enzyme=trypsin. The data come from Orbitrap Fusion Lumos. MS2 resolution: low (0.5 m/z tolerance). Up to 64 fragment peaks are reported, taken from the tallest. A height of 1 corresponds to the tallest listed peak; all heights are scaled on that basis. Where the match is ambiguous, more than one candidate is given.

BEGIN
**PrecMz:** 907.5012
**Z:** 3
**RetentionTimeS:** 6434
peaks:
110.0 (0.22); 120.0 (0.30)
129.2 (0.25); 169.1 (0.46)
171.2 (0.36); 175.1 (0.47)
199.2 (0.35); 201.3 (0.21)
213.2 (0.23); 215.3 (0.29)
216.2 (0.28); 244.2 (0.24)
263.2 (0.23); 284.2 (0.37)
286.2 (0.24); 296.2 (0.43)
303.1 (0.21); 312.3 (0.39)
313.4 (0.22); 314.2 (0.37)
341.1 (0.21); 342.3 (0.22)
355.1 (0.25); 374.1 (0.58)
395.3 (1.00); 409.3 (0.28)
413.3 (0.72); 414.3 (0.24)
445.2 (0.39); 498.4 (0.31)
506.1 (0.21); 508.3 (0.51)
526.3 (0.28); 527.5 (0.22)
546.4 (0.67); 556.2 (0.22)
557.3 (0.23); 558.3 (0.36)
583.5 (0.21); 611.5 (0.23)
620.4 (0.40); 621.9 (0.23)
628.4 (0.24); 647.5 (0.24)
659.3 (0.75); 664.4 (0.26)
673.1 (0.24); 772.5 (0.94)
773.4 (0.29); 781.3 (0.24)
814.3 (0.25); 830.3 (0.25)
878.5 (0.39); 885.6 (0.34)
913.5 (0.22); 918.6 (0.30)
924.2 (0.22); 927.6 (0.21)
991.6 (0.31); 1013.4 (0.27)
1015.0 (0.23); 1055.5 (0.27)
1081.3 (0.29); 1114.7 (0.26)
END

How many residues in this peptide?
Its length is 26 residues.

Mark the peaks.
175.1 y1 +R, 303.1 y2 +Q, 374.1 y3 +A, 445.2 y4 +A, 546.4 y5 +T, 659.3 y6 +L, 772.5 y7 +L, 885.6 y8 +I, 1114.7 y10 +TQ, 199.2 b2 +VV, 312.3 b3 +L, 413.3 b4 +T, 526.3 b5 +I, 918.6 b18^2, 286.2 y2-NH3, 395.3 b4-H2O, 171.2 a2, 284.2 a3, 414.3 b4 M+1, 773.4 y7 M+1

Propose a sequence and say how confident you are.
VVLTIPAPADANSEEVTQILLTAAQR
Chance of being right: 99%